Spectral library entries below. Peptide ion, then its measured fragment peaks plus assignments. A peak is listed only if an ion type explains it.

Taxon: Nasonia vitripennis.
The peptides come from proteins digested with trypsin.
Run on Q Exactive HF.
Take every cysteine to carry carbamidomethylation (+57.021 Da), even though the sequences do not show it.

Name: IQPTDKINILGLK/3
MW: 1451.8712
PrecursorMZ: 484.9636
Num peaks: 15
129.102 999 y1-H2O
130.086 212 y1-NH3
147.112 409 y1
159.112 172 y3++
214.154 122 a2
225.122 268 b2-NH3
242.149 351 b2
317.218 148 y3
557.842 212 y10++
606.370 694 y11++
657.431 161 y6
661.888 113 y12-NH3++
770.511 177 y7
1013.637 191 y9
1114.682 126 y10
Estimated probability: 99%